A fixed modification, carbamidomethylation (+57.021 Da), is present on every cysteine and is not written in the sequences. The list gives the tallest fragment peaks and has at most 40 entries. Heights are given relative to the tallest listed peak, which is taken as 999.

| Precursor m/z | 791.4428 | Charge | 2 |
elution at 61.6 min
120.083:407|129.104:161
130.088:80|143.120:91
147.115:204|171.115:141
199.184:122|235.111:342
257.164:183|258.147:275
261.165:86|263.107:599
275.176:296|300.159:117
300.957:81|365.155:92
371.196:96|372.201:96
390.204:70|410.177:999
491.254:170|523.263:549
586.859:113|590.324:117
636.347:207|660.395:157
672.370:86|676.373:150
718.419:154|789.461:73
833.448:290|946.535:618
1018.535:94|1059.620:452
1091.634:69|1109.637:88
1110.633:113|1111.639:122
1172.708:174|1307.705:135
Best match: DFFLILDKVTDQK
Conf.: very high, 99%
Runners-up: n/a
Modifications: none; Precursor mass error: +16.4 ppm; Explained intensity: 82%; Bonds covered: 11 of 12; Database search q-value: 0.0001; Observed mass: 1580.871 Da; Residues the ladder does not order: D1-F2
Interpreted peaks:
120.083: immonium F
129.104: y1-H2O
130.088: y1-NH3
147.115: y1
235.111: a2
257.164: y2-H2O
258.147: y2-NH3
261.165: int(FL)
263.107: b2
275.176: y2
390.204: y3
410.177: b3
491.254: y4
523.263: b4
586.859: y10^2+
590.324: y5
636.347: b5
660.395: y11^2+
718.419: y6
833.448: y7
946.535: y8
1059.620: y9
1091.634: b9
1172.708: y10
1307.705: b11

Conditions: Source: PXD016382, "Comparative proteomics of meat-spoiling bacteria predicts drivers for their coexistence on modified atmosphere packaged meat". Conditions of this sample: material: bacterial cells; medium: meat simulation medium; time: exponential growth phase. The sample was digested using trypsin. Acquisition: HCD on Q Exactive HF-X.